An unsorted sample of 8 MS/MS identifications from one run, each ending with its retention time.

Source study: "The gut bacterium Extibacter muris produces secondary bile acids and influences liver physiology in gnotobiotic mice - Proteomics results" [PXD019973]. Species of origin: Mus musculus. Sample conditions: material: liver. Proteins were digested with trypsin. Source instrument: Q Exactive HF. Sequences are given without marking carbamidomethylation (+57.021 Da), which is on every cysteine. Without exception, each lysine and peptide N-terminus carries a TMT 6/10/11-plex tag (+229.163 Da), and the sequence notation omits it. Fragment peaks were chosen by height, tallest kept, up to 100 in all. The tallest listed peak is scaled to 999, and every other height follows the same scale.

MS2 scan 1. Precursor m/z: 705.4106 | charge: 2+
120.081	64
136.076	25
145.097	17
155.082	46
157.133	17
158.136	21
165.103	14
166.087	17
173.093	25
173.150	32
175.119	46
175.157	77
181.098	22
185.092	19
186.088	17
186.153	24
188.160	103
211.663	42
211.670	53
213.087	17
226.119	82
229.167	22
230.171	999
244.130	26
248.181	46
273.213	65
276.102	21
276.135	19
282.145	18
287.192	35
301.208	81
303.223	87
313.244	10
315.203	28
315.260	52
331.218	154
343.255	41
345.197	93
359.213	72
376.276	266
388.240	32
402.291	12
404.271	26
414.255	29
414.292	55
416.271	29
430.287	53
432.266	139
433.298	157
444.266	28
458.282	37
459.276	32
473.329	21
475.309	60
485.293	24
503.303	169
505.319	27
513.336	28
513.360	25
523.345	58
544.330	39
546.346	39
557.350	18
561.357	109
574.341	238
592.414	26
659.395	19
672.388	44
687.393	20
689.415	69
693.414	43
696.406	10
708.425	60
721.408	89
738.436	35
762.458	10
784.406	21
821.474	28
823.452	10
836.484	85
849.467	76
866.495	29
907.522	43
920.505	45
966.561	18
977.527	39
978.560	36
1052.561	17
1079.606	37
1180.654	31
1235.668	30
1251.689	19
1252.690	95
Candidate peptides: {"TTAAFQQGK": 0.99}
Peaks accounted for:
  120.081 F immonium
  226.119 int TAA-H2O
  230.171 tag ion
  244.130 int TAA
  303.223 a1
  331.218 b1
  376.276 y1
  404.271 a2
  414.255 b2-H2O
  416.271 y2-NH3
  432.266 b2
  433.298 y2
  475.309 a3
  485.293 b3-H2O
  503.303 b3
  544.330 y3-NH3
  546.346 a4
  561.357 y3
  574.341 b4
  672.388 y4-NH3
  689.415 y4
  693.414 a5
  696.406 parent-H2O++
  721.408 b5
  821.474 a6
  836.484 y5
  849.467 b6
  907.522 y6
  977.527 b7
  978.560 y7
  1079.606 y8
Eluted at 44.0 min

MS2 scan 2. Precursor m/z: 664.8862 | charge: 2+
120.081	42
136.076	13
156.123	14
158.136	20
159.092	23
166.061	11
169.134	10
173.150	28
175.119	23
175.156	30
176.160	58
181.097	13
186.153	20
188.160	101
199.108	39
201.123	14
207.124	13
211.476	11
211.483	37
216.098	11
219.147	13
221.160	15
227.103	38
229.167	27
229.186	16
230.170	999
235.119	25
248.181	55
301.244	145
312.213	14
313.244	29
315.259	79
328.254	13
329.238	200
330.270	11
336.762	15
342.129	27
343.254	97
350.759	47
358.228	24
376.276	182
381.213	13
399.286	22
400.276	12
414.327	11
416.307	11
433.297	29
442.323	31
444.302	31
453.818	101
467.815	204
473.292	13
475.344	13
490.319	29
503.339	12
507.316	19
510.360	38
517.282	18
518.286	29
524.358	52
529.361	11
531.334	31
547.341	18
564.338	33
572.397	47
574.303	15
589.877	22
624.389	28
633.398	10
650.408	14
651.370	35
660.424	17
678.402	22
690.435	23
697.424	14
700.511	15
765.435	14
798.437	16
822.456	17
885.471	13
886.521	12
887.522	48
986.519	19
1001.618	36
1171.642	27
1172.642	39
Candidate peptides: {"LTSFSGMK": 0.99}
Peaks accounted for:
  120.081 F immonium
  230.170 tag ion
  315.259 a1
  343.254 b1
  376.276 y1
  416.307 a2
  444.302 b2
  503.339 a3
  507.316 y2
  531.334 b3
  564.338 y3
  650.408 a4
  651.370 y4
  678.402 b4
  765.435 b5
  798.437 y5
  822.456 b6
  885.471 y6
  986.519 y7
Eluted at 68.0 min

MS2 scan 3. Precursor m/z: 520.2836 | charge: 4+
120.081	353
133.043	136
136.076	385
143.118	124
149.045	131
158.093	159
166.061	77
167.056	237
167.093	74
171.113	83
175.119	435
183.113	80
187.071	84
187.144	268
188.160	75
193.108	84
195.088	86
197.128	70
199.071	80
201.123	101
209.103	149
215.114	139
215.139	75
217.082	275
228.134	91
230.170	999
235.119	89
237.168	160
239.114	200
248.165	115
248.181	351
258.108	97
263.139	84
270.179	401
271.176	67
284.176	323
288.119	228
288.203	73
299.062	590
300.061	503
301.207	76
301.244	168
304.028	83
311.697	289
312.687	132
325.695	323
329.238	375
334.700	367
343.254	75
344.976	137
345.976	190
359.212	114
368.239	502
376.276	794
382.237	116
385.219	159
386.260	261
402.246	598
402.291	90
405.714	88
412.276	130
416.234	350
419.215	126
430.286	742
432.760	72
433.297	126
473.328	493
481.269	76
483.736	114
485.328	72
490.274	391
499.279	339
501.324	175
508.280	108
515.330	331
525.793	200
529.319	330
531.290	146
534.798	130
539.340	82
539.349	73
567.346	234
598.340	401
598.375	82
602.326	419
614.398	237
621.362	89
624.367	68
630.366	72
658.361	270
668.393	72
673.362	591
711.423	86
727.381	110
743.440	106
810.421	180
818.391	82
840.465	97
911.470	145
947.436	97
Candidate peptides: {"VTHTITDAVTHAAEGLGR": 0.99}
Peaks accounted for:
  158.093 y1-NH3
  175.119 y1
  215.114 y2-NH3
  228.134 int GLG
  230.170 tag ion
  258.108 int AEG
  284.176 b3++
  288.119 int TDA
  301.244 a1
  325.695 b4-H2O++
  329.238 b1
  334.700 b4++
  382.237 b5-H2O++
  385.219 y4-NH3
  402.246 y4
  402.291 a2
  405.714 y8++
  412.276 b2-H2O
  430.286 b2
  432.760 b6-H2O++
  490.274 b7-H2O++
  499.279 b7++
  525.793 b8-H2O++
  531.290 y5
  534.798 b8++
  539.349 a3
  567.346 b3
  602.326 y6
  668.393 b4
  673.362 y7
  810.421 y8
  911.470 y9
Eluted at 72.9 min

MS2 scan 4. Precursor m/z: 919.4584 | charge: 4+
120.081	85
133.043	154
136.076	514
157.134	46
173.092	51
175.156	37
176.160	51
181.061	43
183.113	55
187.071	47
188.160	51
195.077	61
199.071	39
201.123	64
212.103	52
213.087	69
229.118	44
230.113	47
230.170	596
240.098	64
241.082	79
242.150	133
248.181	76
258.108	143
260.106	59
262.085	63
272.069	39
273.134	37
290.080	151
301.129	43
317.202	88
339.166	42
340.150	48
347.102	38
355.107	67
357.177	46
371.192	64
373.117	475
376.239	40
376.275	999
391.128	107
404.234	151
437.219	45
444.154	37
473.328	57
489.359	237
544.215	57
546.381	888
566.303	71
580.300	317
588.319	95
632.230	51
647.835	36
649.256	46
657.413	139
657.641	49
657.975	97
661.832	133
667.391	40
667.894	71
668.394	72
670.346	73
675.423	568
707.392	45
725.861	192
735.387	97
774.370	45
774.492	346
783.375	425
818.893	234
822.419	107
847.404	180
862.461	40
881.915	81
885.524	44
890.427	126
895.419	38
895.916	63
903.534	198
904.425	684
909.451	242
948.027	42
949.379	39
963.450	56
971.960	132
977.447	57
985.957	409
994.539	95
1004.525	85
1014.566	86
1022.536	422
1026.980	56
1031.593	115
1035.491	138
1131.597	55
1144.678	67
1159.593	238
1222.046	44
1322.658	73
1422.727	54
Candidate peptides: {"SSPSFSSLHYQDAGNYVCETALQEVEGLK": 0.99}
Peaks accounted for:
  120.081 F immonium
  133.043 C(cam) immonium
  136.076 Y immonium
  173.092 int TA
  183.113 int SL-H2O
  187.071 int DA
  201.123 int SL
  229.118 int EV
  230.113 int QE-CO
  230.170 tag ion
  240.098 int QE-H2O
  242.150 int LQ
  258.108 int QE
  260.106 int VC
  262.085 int CE-CO
  272.069 int CE-H2O
  273.134 int HY-CO
  290.080 int CE
  301.129 int HY
  317.202 b1
  339.166 int QEV-H2O
  357.177 int QEV
  371.192 int LQE
  373.117 int CET-H2O
  376.239 a2
  376.275 y1
  391.128 int CET
  404.234 b2
  489.359 y2
  544.215 int HYQD
  546.381 y3
  580.300 b9++
  588.319 b4
  657.413 y4-H2O
  661.832 b10++
  675.423 y4
  707.392 a5
  725.861 b11++
  735.387 b5
  774.370 b12-H2O++
  774.492 y5
  783.375 b12++
  818.893 b13++
  822.419 b6
  847.404 b14++
  885.524 y6-H2O
  895.419 b15-H2O++
  895.916 b15-NH3++
  903.534 y6
  904.425 b15++
  909.451 b7
  977.447 b16-NH3++
  985.957 b16++
  994.539 a8
  1004.525 b8-H2O
  1014.566 y7-NH3
  1022.536 b8
  1026.980 b17-NH3++
  1031.593 y7
  1035.491 b17++
  1131.597 a9
  1144.678 y8
  1159.593 b9
  1222.046 b20-NH3++
  1322.658 b10
Eluted at 99.2 min

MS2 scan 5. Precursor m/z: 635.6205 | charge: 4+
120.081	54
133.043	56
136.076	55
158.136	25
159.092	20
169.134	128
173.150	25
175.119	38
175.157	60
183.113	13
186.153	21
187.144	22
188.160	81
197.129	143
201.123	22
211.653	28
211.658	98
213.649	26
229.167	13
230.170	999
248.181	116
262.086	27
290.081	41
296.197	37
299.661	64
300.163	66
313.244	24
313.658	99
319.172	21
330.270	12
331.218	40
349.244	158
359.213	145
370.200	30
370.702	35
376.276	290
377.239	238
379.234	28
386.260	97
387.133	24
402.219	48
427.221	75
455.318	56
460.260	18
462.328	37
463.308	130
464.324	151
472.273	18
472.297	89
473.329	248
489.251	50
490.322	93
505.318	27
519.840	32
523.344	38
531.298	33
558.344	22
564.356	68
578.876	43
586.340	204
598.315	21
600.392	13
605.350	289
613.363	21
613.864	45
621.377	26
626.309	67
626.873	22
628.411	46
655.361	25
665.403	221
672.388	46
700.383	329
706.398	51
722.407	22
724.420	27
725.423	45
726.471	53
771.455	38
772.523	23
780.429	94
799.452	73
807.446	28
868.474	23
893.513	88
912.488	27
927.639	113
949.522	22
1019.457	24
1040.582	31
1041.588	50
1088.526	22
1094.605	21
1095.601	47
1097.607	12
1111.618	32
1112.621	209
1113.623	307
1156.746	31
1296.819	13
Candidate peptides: {"ELNNVCEPVVTQPKPK": 0.99}
Peaks accounted for:
  133.043 C(cam) immonium
  230.170 tag ion
  296.197 int PVV
  331.218 a1
  359.213 b1
  376.276 y1
  387.133 int CEP
  455.318 y2-H2O
  464.324 y4++
  472.297 b2
  473.329 y2
  519.840 y5-NH3++
  558.344 a3
  578.876 y6++
  586.340 b3
  628.411 y7++
  672.388 a4
  700.383 b4
  726.471 y9++
  771.455 a5
  799.452 b5
  927.639 y4
  1088.526 b7
  1156.746 y6
Eluted at 58.4 min

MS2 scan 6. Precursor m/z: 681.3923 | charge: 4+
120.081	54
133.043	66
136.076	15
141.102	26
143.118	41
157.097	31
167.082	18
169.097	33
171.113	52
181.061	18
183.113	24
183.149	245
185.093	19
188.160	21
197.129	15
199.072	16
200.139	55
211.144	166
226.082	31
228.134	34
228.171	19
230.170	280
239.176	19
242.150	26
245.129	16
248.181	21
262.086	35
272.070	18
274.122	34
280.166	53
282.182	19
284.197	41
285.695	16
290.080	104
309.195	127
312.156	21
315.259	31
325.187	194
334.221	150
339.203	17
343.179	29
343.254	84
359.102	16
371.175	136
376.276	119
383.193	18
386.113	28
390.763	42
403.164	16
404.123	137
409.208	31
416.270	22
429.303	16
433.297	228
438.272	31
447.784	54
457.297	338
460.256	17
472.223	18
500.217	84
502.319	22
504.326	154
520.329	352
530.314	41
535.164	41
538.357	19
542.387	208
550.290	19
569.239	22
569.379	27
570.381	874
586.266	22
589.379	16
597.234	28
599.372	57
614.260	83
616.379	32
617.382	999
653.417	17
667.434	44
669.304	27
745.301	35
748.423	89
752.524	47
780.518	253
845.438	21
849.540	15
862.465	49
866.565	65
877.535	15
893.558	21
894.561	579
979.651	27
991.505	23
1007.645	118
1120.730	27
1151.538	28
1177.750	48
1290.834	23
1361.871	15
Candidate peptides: {"LNLPINIIGLAPLCENMPSGK": 0.99}
Peaks accounted for:
  133.043 C(cam) immonium
  141.102 int AP-CO
  143.118 int IG-CO
  157.097 int PS-CO
  167.082 int PS-H2O
  169.097 int AP
  171.113 int IG
  183.149 int LP-CO
  185.093 int PS
  200.139 int NL-CO
  211.144 int LP
  228.134 int NL
  230.170 tag ion
  242.150 int GLA
  262.086 int CE-CO
  272.070 int CE-H2O
  274.122 int LC
  282.182 int LAP
  284.197 int IIG
  290.080 int CE
  309.195 y4++
  315.259 a1
  325.187 int NLP
  339.203 int GLAP
  343.254 b1
  371.175 int PLC
  376.276 y1
  386.113 int CEN-H2O
  403.164 int LCE
  404.123 int CEN
  416.270 y2-NH3
  429.303 a2
  433.297 y2
  438.272 int NLPI
  457.297 b2
  500.217 int PLCE
  502.319 y3-H2O
  520.329 y3
  535.164 int CENM
  542.387 a3
  570.381 b3
  599.372 y4-H2O
  614.260 int PLCEN
  617.382 y4
  667.434 b4
  745.301 int PLCENM
  748.423 y5
  752.524 a5
  780.518 b5
  845.438 y6-NH3
  862.465 y6
  866.565 a6
  877.535 b6-NH3
  894.561 b6
  979.651 a7
  991.505 y7
  1007.645 b7
  1120.730 b8
  1151.538 y8
  1177.750 b9
  1290.834 b10
  1361.871 b11
Eluted at 111.8 min

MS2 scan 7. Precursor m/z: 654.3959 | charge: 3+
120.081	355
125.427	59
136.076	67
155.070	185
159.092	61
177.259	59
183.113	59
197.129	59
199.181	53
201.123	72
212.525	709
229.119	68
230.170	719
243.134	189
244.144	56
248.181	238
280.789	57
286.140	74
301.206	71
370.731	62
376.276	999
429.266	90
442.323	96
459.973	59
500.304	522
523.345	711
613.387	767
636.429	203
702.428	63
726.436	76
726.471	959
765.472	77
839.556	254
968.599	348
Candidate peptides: {"AQALLLEVEEIFK": 0.99}
Peaks accounted for:
  120.081 F immonium
  201.123 int EV-CO
  229.119 int EV
  230.170 tag ion
  243.134 int LE
  301.206 b1
  376.276 y1
  429.266 b2
  500.304 b3
  523.345 y2
  613.387 b4
  636.429 y3
  726.471 b5
  765.472 y4
  839.556 b6
  968.599 b7
Eluted at 118.1 min

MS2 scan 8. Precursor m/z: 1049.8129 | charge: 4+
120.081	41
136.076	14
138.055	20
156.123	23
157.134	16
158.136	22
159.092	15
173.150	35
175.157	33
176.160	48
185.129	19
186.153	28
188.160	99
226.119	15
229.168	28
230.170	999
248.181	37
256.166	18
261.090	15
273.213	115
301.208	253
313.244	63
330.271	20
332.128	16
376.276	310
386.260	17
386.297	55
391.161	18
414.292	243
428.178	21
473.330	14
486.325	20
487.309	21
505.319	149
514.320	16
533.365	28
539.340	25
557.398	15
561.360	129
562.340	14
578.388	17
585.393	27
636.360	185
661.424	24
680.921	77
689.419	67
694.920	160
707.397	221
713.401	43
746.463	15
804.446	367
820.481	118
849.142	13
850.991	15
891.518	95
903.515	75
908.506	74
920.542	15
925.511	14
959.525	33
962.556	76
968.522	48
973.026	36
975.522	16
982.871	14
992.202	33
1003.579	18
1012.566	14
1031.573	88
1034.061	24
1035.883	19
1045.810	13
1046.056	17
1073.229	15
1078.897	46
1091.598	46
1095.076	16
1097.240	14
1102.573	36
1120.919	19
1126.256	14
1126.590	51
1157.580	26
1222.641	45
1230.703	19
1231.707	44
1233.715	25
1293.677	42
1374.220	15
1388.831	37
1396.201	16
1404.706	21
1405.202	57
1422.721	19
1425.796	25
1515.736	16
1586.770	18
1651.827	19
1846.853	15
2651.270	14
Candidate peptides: {"ALFQDVQKPSQDEWGKTQEAMEAALAMEK": 0.99}
Peaks accounted for:
  120.081 F immonium
  157.134 int AL-CO
  159.092 W immonium
  185.129 int AL
  230.170 tag ion
  256.166 int AAL
  261.090 int ME
  273.213 a1
  301.208 b1
  332.128 int EAM
  376.276 y1
  386.297 a2
  391.161 int FQD
  414.292 b2
  428.178 int PSQD
  486.325 int QK
  487.309 y2-H2O
  505.319 y2
  533.365 a3
  561.360 b3
  585.393 int VQK
  636.360 y3
  661.424 a4
  689.419 b4
  694.920 b8++
  707.397 y4
  804.446 b5
  820.481 y5
  849.142 b16+++
  850.991 b11++
  891.518 y6
  903.515 b6
  908.506 b12++
  925.511 b18+++
  962.556 y7
  968.522 b19+++
  973.026 b13++
  992.202 b20+++
  1003.579 a7
  1031.573 b7
  1035.883 b21+++
  1078.897 b22+++
  1091.598 y8
  1102.573 b23+++
  1126.256 b24+++
  1126.590 y16++
  1222.641 y9
  1293.677 y10
  1388.831 b8
  1396.201 y21-NH3++
  1404.706 y21++
  1405.202 y21++ isotope
  1422.721 y11
  1651.827 y13
Eluted at 100.8 min